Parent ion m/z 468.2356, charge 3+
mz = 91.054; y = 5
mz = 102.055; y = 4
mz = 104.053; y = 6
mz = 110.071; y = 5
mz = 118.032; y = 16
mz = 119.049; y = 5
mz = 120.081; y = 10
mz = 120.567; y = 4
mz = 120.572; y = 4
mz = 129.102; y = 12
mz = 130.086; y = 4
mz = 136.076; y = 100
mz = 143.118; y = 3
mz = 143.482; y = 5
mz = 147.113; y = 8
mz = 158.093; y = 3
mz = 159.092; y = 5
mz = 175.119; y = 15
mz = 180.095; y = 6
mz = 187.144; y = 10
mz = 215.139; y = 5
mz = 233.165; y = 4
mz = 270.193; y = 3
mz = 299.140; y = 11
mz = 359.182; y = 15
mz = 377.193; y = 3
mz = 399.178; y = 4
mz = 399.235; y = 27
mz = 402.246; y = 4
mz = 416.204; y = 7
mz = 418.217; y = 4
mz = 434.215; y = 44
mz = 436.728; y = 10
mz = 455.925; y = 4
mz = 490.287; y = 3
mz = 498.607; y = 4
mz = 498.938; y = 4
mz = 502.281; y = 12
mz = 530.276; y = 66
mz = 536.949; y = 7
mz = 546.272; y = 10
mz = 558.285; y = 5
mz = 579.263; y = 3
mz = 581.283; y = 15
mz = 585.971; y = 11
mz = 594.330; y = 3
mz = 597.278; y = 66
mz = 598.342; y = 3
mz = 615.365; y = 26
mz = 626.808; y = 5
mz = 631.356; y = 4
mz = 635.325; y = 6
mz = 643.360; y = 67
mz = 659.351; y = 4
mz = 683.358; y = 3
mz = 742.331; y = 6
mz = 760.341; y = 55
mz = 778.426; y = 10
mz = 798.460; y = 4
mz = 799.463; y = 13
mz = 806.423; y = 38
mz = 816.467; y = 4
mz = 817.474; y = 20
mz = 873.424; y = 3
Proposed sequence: RLEMIYYGW(ox)R - probable
Mods: oxidation on W9 | Chemical formula: C65H95N17O16S | Mass error: -1.0 ppm | Intensity explained: 69% | Bonds covered: 8 of 9 | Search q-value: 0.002 | Species: Caenorhabditis elegans | Observed mass: 1401.685 Da
Identified fragments: 175.119 y1, 377.193 y2, 434.215 y3, 597.278 y4, 299.140 y4(2+), 760.341 y5, 873.424 y6, 270.193 b2, 399.235 b3, 530.276 b4, 643.360 b5, 806.423 b6, 158.093 y1-NH3, 359.182 y2-H2O, 416.204 y3-H2O, 579.263 y4-H2O, 502.281 a4, 615.365 a5, 778.426 a6, 102.055 immonium E, 104.053 immonium M, 136.076 immonium Y, 159.092 immonium W

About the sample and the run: Source species: Caenorhabditis elegans. Sample details: treatment: BS3 cross-linking; dose: 0.5 mM BS3; extract: in-gel trypsin digest of cross-linked bands. The peptides come from proteins digested with trypsin. The data come from Orbitrap Ascend.